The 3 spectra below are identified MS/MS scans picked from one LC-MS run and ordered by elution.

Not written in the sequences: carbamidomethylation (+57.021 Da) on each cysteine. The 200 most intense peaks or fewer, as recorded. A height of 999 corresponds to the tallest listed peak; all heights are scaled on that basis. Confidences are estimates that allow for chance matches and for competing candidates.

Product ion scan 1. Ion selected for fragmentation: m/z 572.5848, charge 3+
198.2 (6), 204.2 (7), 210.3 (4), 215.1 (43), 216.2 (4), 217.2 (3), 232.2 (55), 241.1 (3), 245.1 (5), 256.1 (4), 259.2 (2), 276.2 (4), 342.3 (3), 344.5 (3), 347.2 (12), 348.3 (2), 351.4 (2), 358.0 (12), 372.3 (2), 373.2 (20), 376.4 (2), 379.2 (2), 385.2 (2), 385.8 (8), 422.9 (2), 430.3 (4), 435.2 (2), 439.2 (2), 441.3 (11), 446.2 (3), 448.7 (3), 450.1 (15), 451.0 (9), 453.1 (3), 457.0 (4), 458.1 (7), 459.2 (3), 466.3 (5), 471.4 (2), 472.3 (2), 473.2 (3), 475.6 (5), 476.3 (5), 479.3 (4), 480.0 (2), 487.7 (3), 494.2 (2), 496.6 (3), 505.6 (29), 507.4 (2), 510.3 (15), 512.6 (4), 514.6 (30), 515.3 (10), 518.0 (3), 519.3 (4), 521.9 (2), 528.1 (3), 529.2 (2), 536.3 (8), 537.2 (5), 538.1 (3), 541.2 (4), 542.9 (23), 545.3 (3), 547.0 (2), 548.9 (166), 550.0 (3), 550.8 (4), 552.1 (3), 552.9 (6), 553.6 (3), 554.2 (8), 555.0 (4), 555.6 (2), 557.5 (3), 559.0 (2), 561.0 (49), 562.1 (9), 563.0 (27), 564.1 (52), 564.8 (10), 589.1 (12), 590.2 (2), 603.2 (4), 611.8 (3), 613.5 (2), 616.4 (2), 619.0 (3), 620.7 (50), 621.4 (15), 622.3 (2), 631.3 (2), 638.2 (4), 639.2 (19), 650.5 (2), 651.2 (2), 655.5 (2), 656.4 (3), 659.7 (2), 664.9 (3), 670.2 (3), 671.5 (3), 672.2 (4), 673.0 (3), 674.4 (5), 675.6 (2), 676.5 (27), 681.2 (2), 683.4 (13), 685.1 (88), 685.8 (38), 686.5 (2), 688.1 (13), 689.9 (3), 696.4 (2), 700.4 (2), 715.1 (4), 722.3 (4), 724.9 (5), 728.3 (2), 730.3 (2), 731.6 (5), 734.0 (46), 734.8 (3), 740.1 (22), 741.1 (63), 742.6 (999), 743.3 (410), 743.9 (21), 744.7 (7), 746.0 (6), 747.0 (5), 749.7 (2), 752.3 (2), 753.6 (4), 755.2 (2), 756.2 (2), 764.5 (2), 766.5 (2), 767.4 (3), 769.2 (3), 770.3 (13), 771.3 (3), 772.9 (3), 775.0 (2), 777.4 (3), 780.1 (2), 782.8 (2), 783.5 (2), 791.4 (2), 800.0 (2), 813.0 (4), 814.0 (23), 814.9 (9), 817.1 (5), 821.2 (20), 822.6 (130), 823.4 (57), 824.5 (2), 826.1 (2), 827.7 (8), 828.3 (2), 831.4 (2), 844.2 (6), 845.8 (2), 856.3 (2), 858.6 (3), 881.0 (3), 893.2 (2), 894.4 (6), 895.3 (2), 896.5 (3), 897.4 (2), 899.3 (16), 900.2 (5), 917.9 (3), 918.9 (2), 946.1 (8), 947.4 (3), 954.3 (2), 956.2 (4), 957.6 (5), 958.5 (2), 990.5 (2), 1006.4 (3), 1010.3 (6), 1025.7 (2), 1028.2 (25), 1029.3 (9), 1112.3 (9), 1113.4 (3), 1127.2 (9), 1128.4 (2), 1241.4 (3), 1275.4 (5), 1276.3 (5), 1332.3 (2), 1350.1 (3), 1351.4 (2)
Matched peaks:
y3 +YGK(+6.02) 373.2
y8 2+ 514.6
y9 2+ +V 564.1
y10 2+ +L 620.7
y11 2+ +E 685.1
y12 2+ +D 742.6
y13 2+ +C 822.6
y13 3+ 548.9
b2 +AC 232.2
y11-H2O 2+ 676.5
y12-H2O 2+ 734.0
y13-H2O 2+ 814.0
Ranked matches:
1) ACDELVEEMEHYGK(+6.02), 99%
Monoisotopic mass: 1714.7274 Da | Protein's organism: Mus musculus | Precursor neutral mass: 1714.733 Da

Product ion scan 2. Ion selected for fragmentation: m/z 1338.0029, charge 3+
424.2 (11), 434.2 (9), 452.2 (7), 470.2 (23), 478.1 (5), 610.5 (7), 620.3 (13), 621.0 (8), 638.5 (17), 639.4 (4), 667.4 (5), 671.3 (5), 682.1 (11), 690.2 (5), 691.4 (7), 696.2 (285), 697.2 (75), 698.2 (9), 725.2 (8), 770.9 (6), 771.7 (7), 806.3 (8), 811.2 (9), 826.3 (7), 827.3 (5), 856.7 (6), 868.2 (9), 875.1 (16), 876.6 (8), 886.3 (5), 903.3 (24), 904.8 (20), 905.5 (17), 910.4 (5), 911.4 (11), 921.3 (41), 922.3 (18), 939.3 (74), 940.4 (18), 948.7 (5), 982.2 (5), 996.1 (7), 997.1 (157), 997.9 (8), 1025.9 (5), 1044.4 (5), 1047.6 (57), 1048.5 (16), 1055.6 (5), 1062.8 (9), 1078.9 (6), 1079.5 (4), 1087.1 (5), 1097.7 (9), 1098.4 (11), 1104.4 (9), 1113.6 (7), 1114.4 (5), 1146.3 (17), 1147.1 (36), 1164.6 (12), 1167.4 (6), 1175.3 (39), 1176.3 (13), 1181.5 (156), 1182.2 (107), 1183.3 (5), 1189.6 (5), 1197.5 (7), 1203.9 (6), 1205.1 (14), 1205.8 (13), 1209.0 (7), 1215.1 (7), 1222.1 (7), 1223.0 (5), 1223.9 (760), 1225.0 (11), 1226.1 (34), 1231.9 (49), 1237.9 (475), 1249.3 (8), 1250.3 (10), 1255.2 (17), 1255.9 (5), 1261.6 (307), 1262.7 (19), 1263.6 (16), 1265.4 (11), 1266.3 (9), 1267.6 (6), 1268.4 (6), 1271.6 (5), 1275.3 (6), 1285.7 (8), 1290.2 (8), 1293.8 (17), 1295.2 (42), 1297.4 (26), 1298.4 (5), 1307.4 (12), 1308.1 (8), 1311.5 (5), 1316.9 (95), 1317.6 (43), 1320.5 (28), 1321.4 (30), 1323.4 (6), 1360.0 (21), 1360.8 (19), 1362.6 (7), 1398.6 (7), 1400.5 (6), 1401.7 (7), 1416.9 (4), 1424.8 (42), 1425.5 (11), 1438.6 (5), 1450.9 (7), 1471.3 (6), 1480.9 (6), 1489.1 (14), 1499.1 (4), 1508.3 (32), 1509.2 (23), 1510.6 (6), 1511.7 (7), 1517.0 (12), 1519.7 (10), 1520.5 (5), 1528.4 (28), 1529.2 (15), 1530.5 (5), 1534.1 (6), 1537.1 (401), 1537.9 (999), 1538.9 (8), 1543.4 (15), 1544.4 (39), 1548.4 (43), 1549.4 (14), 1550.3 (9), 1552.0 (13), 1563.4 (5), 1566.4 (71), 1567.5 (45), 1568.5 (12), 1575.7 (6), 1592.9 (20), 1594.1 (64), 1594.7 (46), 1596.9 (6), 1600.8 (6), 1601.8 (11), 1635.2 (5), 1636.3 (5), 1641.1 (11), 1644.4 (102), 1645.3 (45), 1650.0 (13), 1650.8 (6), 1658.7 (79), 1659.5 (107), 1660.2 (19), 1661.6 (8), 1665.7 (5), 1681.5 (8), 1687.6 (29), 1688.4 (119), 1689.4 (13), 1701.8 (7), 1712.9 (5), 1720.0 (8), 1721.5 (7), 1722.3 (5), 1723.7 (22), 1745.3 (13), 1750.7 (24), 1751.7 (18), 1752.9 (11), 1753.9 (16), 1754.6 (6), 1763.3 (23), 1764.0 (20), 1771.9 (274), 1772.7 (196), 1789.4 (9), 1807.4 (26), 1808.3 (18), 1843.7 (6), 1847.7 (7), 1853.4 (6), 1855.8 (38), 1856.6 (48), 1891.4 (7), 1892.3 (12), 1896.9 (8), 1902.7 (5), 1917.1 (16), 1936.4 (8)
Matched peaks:
y6 696.2
y16 2+ 904.8
y18 2+ +PS 997.1
y19 2+ +T 1047.6
y23 2+ 1223.9
y25 2+ +SW 1360.0
y26 2+ +E 1424.8
y28 2+ +PQ 1537.1
y30 2+ +TI 1644.4
y31 2+ +S 1687.6
y33 2+ +PA 1771.9
y33 3+ 1181.5
y35 2+ +PA 1855.8
y35 3+ 1237.9
y36 3+ +A 1261.6
b5 470.2
b10 939.3
b15 1566.4
b32 2+ 1658.7
y28-H2O 2+ 1528.4
b10-H2O 921.3
y24 2+ or b26-H2O 2+ 1316.9
b10-H2O M+1 922.3
b10 M+1 940.4
b15 M+1 1567.5
Ranked matches:
1) TEAPAPASTIPQESWPGPTTPSPTSR(+6.02)PPWAVDPAFAER(+6.02), 99%
Monoisotopic mass: 4010.9842 Da | Protein's organism: Mus musculus | Precursor neutral mass: 4010.987 Da

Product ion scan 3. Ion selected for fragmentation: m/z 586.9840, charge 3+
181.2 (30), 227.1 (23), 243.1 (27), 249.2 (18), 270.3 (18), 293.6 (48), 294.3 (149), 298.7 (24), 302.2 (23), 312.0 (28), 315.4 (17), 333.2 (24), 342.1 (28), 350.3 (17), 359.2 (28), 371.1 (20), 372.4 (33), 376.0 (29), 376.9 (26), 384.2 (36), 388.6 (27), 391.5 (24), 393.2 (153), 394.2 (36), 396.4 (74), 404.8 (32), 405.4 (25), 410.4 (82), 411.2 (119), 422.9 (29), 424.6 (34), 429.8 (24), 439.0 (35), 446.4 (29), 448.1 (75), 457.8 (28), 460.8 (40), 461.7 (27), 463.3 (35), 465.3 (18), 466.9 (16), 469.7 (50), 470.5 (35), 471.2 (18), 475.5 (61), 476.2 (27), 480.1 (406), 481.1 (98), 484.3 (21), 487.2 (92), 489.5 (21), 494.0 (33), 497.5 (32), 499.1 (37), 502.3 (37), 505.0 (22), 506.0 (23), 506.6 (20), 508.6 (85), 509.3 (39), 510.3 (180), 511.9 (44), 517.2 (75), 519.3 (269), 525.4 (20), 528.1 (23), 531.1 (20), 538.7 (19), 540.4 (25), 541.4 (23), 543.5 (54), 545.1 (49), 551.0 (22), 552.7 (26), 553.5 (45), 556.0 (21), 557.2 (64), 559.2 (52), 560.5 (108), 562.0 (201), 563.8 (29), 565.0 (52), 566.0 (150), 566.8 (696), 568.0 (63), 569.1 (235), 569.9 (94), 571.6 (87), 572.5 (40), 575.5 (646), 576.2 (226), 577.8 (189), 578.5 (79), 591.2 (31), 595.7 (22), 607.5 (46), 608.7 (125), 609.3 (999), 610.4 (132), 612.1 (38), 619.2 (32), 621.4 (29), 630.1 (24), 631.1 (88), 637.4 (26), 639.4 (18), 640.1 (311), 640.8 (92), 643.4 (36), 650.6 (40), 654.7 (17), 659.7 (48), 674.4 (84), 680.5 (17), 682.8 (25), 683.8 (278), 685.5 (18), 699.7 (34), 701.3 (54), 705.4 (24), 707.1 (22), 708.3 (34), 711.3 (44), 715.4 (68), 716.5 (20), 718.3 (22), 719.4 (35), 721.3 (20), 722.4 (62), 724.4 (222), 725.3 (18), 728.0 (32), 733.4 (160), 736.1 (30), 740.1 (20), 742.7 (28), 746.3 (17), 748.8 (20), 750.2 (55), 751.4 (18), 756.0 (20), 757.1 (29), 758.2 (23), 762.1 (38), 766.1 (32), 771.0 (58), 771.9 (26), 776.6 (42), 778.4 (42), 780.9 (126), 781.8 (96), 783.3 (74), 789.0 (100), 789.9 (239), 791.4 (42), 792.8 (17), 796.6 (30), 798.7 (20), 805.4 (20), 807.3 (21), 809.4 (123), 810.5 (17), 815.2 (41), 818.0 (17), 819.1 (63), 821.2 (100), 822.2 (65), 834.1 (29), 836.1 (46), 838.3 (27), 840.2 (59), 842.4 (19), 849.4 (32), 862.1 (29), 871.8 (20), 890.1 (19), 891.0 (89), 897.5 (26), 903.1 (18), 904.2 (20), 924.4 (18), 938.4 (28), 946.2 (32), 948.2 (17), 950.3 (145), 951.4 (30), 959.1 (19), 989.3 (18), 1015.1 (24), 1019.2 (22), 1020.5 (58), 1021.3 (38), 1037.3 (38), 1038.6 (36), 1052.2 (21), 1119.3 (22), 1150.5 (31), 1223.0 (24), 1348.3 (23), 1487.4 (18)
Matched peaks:
y2 +LR(+6.02) 294.3
y3 +V 393.2
y4 +S 480.1
y5 +E 609.3
y6 +L 722.4
y7 +S 809.4
y8 +E 938.4
y10 2+ +AL 562.0
b7 708.3
b8 2+ +L 411.2
b9 +E 950.3
b10 2+ +S 519.3
b11 +L 1150.5
b11 2+ 575.5
b12 2+ +E 640.1
b13 2+ +S 683.8
b14 2+ +V 733.4
b15 2+ +L 789.9
y7-H2O 791.4
b10-H2O 2+ 510.3
b11-H2O 2+ 566.8
b14-H2O 2+ 724.4
b15-H2O 2+ 780.9
y3 M+1 394.2
y4 M+1 481.1
y5 M+1 610.4
y7 M+1 810.5
b9 M+1 951.4
Ranked matches:
1) AEAVHEALESLESVLR(+6.02), 99%
Monoisotopic mass: 1757.9255 Da | Protein's organism: Mus musculus | Precursor neutral mass: 1757.930 Da

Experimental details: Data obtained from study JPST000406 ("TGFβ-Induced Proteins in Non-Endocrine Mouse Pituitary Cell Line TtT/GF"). Sample source (organism): Mus musculus. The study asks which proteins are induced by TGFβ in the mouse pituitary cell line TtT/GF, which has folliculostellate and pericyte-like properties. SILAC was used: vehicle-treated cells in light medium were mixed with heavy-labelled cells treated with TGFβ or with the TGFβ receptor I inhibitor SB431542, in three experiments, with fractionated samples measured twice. The sample: strain: TtT/GF; material: cultured cells; silac mix: vehicle (light) and TGFβ (heavy); fraction: fraction 3. Digestion of the proteins employed trypsin. Mass spectrometer: LTQ Orbitrap. MS2 resolution: low (0.5 m/z tolerance).